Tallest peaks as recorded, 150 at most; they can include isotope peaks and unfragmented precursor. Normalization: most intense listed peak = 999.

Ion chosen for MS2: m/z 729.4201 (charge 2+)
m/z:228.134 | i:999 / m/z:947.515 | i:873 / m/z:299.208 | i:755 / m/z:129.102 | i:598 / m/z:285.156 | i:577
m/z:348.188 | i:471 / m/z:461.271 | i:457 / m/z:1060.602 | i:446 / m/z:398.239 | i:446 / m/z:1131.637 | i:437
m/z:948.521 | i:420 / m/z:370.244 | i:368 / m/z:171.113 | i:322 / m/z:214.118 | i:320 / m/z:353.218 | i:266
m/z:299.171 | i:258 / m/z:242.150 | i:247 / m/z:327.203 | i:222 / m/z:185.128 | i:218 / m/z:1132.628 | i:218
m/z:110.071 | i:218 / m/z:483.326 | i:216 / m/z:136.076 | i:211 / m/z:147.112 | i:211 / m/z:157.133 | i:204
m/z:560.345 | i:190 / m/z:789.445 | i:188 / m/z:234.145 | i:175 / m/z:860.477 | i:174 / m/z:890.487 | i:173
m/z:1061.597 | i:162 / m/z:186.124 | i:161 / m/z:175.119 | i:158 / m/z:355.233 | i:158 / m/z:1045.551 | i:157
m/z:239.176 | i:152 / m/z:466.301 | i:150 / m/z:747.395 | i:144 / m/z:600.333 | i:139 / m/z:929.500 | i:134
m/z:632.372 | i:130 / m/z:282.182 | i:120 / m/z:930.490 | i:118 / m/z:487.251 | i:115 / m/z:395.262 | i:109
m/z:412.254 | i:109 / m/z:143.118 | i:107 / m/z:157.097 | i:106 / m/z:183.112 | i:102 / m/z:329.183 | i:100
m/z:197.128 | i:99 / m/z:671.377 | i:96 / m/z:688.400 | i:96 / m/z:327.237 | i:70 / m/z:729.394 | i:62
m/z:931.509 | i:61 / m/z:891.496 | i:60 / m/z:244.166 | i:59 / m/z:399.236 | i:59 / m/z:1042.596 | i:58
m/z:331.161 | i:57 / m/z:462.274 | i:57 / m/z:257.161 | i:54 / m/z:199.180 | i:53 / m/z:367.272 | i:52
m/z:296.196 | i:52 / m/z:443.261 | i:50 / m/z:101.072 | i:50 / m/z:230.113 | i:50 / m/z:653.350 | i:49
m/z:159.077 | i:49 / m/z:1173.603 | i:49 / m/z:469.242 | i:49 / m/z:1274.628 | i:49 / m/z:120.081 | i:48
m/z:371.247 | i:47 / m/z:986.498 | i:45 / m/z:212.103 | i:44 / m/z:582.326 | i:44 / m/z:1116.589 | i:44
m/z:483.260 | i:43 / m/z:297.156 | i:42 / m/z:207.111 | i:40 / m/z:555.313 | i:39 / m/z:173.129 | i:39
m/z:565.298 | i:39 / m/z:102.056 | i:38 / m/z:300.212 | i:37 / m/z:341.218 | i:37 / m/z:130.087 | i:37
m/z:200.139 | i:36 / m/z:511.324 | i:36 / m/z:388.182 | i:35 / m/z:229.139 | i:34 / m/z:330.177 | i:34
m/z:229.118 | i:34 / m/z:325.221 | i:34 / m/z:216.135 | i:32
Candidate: unidentified
Neutral mass: 1456.826 Da

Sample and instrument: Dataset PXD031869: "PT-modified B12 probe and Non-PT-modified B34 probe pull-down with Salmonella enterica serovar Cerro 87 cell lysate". Source species: Salmonella enterica subsp. enterica serovar Cerro. Experimental condition: strain: Cerro 87; material: cell lysate pull-down; medium: LB; treatment: PT-modified DNA probe B12 pull-down. Cleavage enzyme: trypsin. Note that the instrument was Q Exactive.